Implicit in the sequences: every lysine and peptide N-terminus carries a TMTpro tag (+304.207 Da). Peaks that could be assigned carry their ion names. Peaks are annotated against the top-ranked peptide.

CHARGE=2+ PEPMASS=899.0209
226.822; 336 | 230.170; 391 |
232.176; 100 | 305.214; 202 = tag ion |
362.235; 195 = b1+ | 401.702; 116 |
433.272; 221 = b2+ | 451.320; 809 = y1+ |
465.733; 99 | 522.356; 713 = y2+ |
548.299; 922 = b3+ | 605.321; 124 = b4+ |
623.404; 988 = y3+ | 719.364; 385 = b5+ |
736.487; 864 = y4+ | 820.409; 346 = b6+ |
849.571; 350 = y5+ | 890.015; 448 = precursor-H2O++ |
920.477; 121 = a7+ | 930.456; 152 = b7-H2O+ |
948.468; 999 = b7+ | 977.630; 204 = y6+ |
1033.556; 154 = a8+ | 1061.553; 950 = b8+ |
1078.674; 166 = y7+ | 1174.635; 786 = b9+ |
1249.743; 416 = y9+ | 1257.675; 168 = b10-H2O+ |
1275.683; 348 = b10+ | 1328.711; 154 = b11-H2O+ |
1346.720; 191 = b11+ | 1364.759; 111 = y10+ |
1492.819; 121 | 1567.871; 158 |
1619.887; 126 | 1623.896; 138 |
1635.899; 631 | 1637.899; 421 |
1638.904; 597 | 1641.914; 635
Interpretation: GADGNTQILTAK - very high, 99%
Modified residues: only the fixed ones; Calculated mass: 1796.0289 Da; Error: -0.9 ppm; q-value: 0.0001; Source protein: Dihydrolipoyl dehydrogenase (lpdA, Q6MJP0); Position in protein: 129-140; Organism: Bdellovibrio bacteriovorus; Observed mass: 1796.027 Da

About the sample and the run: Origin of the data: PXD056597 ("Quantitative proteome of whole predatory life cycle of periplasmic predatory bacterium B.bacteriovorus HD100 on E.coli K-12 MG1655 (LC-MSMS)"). Sample organism: Bdellovibrio bacteriovorus HD100. Sample conditions: strain: HD100 and K-12 MG1655; material: cell pellet; genotype: wild type; medium: Ca/HEPES buffer. Enzyme: trypsin. The data come from Orbitrap Fusion Lumos.